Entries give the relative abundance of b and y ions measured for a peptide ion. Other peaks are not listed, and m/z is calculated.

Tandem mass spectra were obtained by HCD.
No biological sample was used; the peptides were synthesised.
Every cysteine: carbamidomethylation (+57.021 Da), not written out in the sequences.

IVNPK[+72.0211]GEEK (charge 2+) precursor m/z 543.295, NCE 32
147.113	101	y1
213.160	634	b2
276.155	72	y2
327.203	201	b3
331.671	2	y5^2
380.198	260	y6^2
405.198	26	y3
437.219	179	y7^2
462.219	251	y4
486.753	19	y8^2
624.372	5	b5
662.336	113	y5
681.393	3	b6
759.388	982	y6
810.436	1	b7
873.431	999	y7
939.478	7	b8
972.500	173	y8

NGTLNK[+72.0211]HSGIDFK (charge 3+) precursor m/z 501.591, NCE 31
147.113	557	y1
172.072	210	b2
273.119	107	b3
290.160	7	y5^2
294.181	999	y2
386.203	57	b4
402.206	74	y7^2
409.208	156	y3
419.214	9	b7^2
559.285	322	y9^2
615.828	142	y10^2
666.346	275	y6
666.351	275	y11^2
678.831	22	b12^2
694.862	54	y12^2
700.362	46	b6
803.405	228	y7
981.475	6	b9
1003.521	45	y8
1094.559	3	b10
1117.564	36	y9

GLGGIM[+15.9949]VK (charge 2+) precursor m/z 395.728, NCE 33
147.113	294	y1
171.113	555	b2
228.134	656	b3
246.181	256	y2
282.165	18	y5^2
393.217	395	y3
506.301	92	y4
563.322	143	y5
620.344	999	y6

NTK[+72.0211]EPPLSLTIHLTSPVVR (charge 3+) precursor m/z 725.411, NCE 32
175.119	164	y1
216.098	79	b2
274.187	14	y2
279.174	4	y5^2
416.214	195	b3
454.769	57	y8^2
470.309	48	y4
545.257	92	b4
557.341	55	y5
561.835	39	y10^2
577.309	16	b10^2
658.388	167	y6
661.893	46	y12^2
702.380	23	b12^2
718.435	9	y13^2
739.362	10	b6
766.962	173	y14^2
771.472	130	y7
809.446	135	b14^2
815.488	999	y15^2
880.009	60	y16^2
901.488	4	b16^2
908.531	111	y8
939.478	200	b8
951.023	10	b17^2
980.067	36	y17^2
1021.615	45	y9
1122.663	72	y10
1235.747	16	y11
1322.779	39	y12
1435.863	6	y13
1629.969	6	y15

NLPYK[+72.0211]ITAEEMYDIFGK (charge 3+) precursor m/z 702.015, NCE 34
147.113	221	y1
204.134	482	y2
228.134	402	b2
325.187	106	b3
344.687	52	b5^2
351.203	999	y3
371.692	34	y6^2
464.287	364	y4
488.250	94	b4
579.314	559	y5
616.314	30	b10^2
688.366	402	b5
742.377	819	y6
801.451	254	b6
873.417	545	y7
902.498	66	b7
973.535	57	b8
1002.460	458	y8
1102.578	48	b9
1131.503	309	y9
1202.540	253	y10
1231.620	55	b10
1303.588	284	y11
1416.672	96	y12
1616.788	50	y13

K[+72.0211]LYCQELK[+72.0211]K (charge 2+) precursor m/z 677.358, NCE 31
147.113	887	y1
295.181	13	y4^2
314.207	999	b2
347.229	873	y2
460.313	397	y3
477.271	638	b3
520.758	37	y7^2
589.356	546	y4
717.414	351	y5
765.360	6	b5
1040.508	17	y7
1207.603	208	b8

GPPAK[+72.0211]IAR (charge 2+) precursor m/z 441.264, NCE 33
155.081	162	b2
175.119	60	y1
246.156	16	y2
252.134	18	b3
280.182	1	y4^2
323.171	7	b4
359.240	28	y3
364.227	50	y6^2
412.753	41	y7^2
523.287	5	b5
559.356	55	y4
630.393	117	y5
636.372	1	b6
727.446	999	y6
824.499	1	y7

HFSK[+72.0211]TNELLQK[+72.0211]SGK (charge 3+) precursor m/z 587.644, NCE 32
147.113	476	y1
204.134	300	y2
285.135	169	b2
286.645	108	b4^2
291.166	249	y3
337.169	151	b5^2
366.716	62	y6^2
372.167	163	b3
423.258	54	y7^2
458.712	638	b7^2
491.282	529	y4
572.283	162	b4
619.341	451	y5
673.330	175	b5
732.425	999	y6
779.399	29	b12^2
787.373	182	b6
807.910	23	b13^2
845.509	212	y7
916.416	513	b7
974.552	93	y8
1029.500	212	b8
1088.595	98	y9
1142.584	53	b9
1270.643	25	b10

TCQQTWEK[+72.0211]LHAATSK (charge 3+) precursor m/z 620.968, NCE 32
147.113	732	y1
234.145	250	y2
262.086	13	b2
307.666	166	y6^2
335.193	233	y3
364.208	51	y7^2
406.230	343	y4
464.267	171	y8^2
477.267	709	y5
528.788	200	y9^2
614.326	572	y6
621.828	868	y10^2
672.351	430	y11^2
692.819	43	b10^2
727.410	999	y7
736.381	230	y12^2
763.856	97	b12^2
800.410	103	y13^2
927.526	450	y8
1056.568	452	y9
1242.648	126	y10
1343.695	194	y11
1471.754	14	y12

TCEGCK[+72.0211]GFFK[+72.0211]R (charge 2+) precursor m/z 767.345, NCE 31
175.119	849	y1
375.235	264	y2
448.150	186	b4
463.758	23	y6^2
522.303	240	y3
543.774	131	y7^2
636.806	29	y9^2
669.372	262	y4
716.821	18	y10^2
726.393	999	y5
808.296	16	b6
926.509	362	y6
1086.540	12	y7
1143.562	198	y8

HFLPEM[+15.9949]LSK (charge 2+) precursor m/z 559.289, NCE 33
147.113	179	y1
234.145	277	y2
248.139	27	b4^2
285.135	999	b2
312.661	19	b5^2
347.229	96	y3
360.683	32	y6^2
386.178	62	b6^2
398.219	280	b3
494.264	85	y4
495.271	24	b4
623.307	16	y5
624.314	126	b5
720.360	537	y6
771.349	137	b6
833.444	390	y7
884.433	37	b7
980.512	192	y8

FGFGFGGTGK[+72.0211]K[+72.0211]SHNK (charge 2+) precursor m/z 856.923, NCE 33
147.113	584	y1
205.097	475	b2
261.156	276	y2
352.166	105	b3
398.215	294	y3
409.187	240	b4
485.247	430	y4
550.788	78	y9^2
579.299	177	y10^2
652.833	92	y11^2
681.344	289	y12^2
685.363	206	y5
754.878	220	y13^2
783.389	89	y14^2
885.479	109	y6
942.500	279	y7
1043.548	275	y8
1100.569	350	y9
1157.591	999	y10
1304.659	211	y11
1361.681	287	y12

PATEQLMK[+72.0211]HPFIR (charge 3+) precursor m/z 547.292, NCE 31
169.097	349	b2
175.119	530	y1
266.666	92	y4^2
270.145	127	b3
288.203	112	y2
335.195	40	y5^2
399.187	48	b4
435.253	26	y6^2
435.271	60	y3
500.773	23	y7^2
527.246	74	b5
532.324	999	y4
554.776	15	b9^2
557.315	91	y8^2
621.345	115	y9^2
640.330	127	b6
669.383	388	y5
685.866	62	y10^2
733.379	19	b12^2
736.390	242	y11^2
771.371	22	b7
771.909	197	y12^2
869.499	144	y6
971.487	7	b8
1000.540	148	y7
1108.546	6	b9
1113.624	46	y8
1241.682	25	y9

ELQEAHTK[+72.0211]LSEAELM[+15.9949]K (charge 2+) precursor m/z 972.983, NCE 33
147.113	469	y1
294.148	999	y2
371.193	367	b3
407.232	415	y3
571.272	205	b5
708.331	390	b6
809.379	394	b7
823.387	294	y7
826.412	187	b14^2
1009.495	499	b8
1122.579	322	b9
1237.634	434	y10
1338.654	166	b11
1409.691	282	b12
1538.733	485	b13